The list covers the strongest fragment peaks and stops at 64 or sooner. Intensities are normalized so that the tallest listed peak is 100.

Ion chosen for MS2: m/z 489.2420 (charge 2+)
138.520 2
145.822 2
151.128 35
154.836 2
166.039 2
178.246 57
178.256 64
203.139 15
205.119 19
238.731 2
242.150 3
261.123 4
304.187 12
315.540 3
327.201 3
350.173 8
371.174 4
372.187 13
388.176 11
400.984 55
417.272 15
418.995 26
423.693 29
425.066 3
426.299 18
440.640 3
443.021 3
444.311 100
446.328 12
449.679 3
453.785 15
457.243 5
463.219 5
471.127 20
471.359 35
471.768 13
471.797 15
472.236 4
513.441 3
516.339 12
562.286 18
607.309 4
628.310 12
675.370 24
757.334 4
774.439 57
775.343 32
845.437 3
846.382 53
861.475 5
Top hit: SPWSGLM[+15.9949]AL, 0.99
Monoisotopic mass: 976.4688 Da
Precursor mass error: +0.7 ppm
Intensity explained: 16%
Bonds covered: 4 of 8
From protein: Dolichyl-diphosphooligosaccharide--protein glycosyltransferase subunit STT3B (STT3B, Q8TCJ2)
Organism: Homo sapiens
Neutral mass: 976.469 Da
Stretches of unproven order: S1-W3, S4-L6
Fragment annotation: 203.139 (y2) | 350.173 (y3) | 371.174 (b3) | 457.243 (precursor-64^2+) | 607.309 (y6) | 628.310 (b6) | 757.334 (b7-18) | 775.343 (b7) | 846.382 (b8)
Likely co-fragmented peptide: YIGEVLVSV (2+), giving 205.119 (y2) | 304.187 (y3) | 417.272 (y4) | 463.219 (b4) | 516.339 (y5) | 562.286 (b5) | 675.370 (b6) | 774.439 (b7) | 861.475 (b8)

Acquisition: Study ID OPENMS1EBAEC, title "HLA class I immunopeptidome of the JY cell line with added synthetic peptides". The biological material was derived from Homo sapiens. Sample preparation did not include digestion with a protease. Fragmented using CID.